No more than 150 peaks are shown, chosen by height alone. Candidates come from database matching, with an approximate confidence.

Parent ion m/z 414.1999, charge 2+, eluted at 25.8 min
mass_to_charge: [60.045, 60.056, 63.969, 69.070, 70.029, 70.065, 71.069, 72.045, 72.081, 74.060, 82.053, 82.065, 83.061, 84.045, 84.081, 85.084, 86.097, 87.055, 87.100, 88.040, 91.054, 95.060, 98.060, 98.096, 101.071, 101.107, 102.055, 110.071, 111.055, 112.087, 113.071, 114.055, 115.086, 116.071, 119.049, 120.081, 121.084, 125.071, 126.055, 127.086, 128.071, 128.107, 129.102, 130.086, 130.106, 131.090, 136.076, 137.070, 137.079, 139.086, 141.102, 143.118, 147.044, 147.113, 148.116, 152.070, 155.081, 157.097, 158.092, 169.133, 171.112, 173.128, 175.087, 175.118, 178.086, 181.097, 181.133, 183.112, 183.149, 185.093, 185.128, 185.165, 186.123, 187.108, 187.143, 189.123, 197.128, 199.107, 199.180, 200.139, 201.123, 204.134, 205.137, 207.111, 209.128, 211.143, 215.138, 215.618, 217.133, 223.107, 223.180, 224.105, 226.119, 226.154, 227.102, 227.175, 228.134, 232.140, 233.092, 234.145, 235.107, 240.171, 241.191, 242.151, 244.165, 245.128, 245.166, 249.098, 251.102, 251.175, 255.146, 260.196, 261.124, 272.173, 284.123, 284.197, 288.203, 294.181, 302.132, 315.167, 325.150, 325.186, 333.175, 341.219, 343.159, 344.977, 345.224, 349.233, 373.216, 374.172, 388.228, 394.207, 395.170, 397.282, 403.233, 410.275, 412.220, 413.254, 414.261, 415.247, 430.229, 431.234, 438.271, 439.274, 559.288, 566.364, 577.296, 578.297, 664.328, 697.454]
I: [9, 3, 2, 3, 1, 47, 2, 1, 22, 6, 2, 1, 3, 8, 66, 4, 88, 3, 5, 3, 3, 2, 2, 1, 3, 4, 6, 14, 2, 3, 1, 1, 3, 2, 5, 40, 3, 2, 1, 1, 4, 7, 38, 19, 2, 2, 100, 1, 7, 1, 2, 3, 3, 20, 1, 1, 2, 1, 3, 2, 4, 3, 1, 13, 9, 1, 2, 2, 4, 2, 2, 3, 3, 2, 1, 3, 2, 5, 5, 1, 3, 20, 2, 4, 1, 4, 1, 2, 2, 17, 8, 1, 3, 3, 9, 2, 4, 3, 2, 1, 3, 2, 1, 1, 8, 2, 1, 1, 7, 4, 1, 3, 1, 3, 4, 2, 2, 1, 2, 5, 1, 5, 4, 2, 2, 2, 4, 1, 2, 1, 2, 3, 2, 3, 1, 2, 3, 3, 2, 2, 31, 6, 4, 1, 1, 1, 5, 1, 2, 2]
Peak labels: 147.113 y1; 204.134 y2; 333.175 y3; 430.229 y4; 215.618 y4^2; 577.296 y5; 664.328 y6; 251.102 b2; 129.102 y1-18; 130.086 y1-17; 186.123 y2-18; 187.108 y2-17; 315.167 y3-18; 412.220 y4-18; 559.288 y5-18; 233.092 b2-18; 223.107 a2; 284.123 PEG internal; 374.172 FPE internal; 60.045 S immonium; 70.065 P immonium; 84.045 E-18 immonium; 84.081 K-17 immonium; 101.107 K immonium; 102.055 E immonium; 120.081 F immonium; 136.076 Y immonium; 71.069 P immonium M+1; 85.084 K-17 immonium M+1; 121.084 F immonium M+1; 130.106 y1-18 M+1; 131.090 y1-17 M+1; 137.079 Y immonium M+1; 148.116 y1 M+1; 205.137 y2 M+1; 431.234 y4 M+1; 578.297 y5 M+1
Top candidate: YSFPEGK (high)
Mods: none
Share of listed intensity explained: 54%
Backbone bonds with an ion: 6 of 6
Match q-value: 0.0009
Order taken from the database: none

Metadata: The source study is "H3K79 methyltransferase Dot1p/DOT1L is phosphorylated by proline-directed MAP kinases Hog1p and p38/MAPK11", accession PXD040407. Derived from Saccharomyces cerevisiae. Conditions of this sample: material: purified Dot1p protein (gel band). The proteins underwent trypsin digestion. These spectra were measured on Q Exactive HF.